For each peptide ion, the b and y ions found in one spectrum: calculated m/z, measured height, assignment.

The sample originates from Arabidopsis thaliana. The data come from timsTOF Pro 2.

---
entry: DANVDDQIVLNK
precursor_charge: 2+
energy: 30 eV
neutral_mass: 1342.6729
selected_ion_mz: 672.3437
productMz: [301.11,374.24,473.31,515.21,586.39,630.24,714.45,758.30,829.48,871.38,944.50,1043.57,1083.53,1157.62]
abundance: [57.6,100.0,53.8,61.8,26.0,34.9,48.6,52.8,44.8,35.8,64.2,22.6,46.2,22.2]
assignment: ["b3","y3","y4","b5","y5","b6","y6","b7","y7","b8","y8","y9","b10","y10"]

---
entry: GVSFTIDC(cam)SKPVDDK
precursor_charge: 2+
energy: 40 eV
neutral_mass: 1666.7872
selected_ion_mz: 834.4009
productMz: [377.17,391.20,476.24,492.25,573.29,720.36,788.41,948.45,1063.47,1095.51,1176.56,1277.60]
abundance: [66.5,65.8,91.6,61.9,38.1,52.9,100.0,41.9,54.2,58.1,47.8,5.8]
assignment: ["y3","b4","y4","b5","y5","b7","y7","y8","y9","b10","y10","y11"]

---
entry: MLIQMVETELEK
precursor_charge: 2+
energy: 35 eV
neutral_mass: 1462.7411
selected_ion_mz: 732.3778
productMz: [358.22,389.24,486.27,617.31,619.33,748.37,847.44,978.48,1106.54]
abundance: [100.0,71.5,95.7,28.4,99.1,70.7,79.3,20.7,43.1]
assignment: ["b3","y3","b4","b5","y5","y6","y7","y8","y9"]

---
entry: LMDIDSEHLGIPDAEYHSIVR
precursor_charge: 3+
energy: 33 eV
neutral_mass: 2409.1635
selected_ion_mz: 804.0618
productMz: [474.30,593.80,611.36,754.36,774.43,803.92,868.44,903.47,969.47,974.51,1026.01,1089.53,1118.53,1186.59]
abundance: [72.9,79.9,49.7,100.0,35.2,77.3,66.0,67.9,90.6,43.4,57.2,45.3,58.5,32.7]
assignment: ["y4","y10^2","y5","b14^2","y6","y14^2","y15^2","y7","y17^2","y8","y18^2","y9","b20^2","y10"]

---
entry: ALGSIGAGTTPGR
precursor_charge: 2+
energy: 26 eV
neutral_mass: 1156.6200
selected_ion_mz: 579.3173
productMz: [242.15,329.18,329.19,430.24,442.27,499.29,531.29,570.32,588.31,627.35,659.35,716.37,728.39,829.44,829.45,916.48,973.51]
abundance: [8.2,37.6,31.9,36.0,42.6,19.2,23.1,37.6,40.1,28.0,85.7,100.0,20.9,39.8,45.0,20.6,63.7]
assignment: ["b3","b4","y3","y4","b5","b6","y5","b7","y6","b8","y7","y8","b9","b10","y9","y10","y11"]

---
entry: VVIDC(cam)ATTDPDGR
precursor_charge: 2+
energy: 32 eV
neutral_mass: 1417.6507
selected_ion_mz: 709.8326
productMz: [312.23,427.26,444.22,559.25,587.29,658.32,660.29,759.37,761.34,832.38,860.42,975.45,1107.44,1220.52]
abundance: [16.8,60.5,100.0,32.8,16.0,41.4,14.1,29.7,39.1,25.8,30.9,39.1,28.5,26.2]
assignment: ["b3","b4","y4","y5","b5","b6","y6","b7","y7","y8","b8","b9","y10","y11"]

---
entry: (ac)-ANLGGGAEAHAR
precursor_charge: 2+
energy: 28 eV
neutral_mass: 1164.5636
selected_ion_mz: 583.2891
productMz: [246.16,454.25,512.25,583.28,583.29,711.35,768.37,825.40,938.48]
abundance: [100.0,58.6,88.6,37.9,17.9,84.3,52.1,70.0,35.7]
assignment: ["y2","y4","b6","b7","y5","y7","y8","y9","y10"]

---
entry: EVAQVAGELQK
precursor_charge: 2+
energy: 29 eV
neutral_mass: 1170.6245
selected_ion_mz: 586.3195
productMz: [300.16,388.26,574.32,598.32,645.36,744.43,784.38,872.48,943.52]
abundance: [100.0,37.4,19.0,70.3,50.2,64.6,35.4,25.6,16.9]
assignment: ["b3","y3","y5","b6","y6","y7","b8","y8","y9"]

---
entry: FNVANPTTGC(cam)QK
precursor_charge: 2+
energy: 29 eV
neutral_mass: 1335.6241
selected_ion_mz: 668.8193
productMz: [262.12,361.19,432.22,492.22,546.27,593.27,694.32,791.37,905.41,976.45,1075.52]
abundance: [50.9,33.8,31.7,18.1,48.4,27.5,9.1,100.0,46.0,28.9,47.0]
assignment: ["b2","b3","b4","y4","b5","y5","y6","y7","y8","y9","y10"]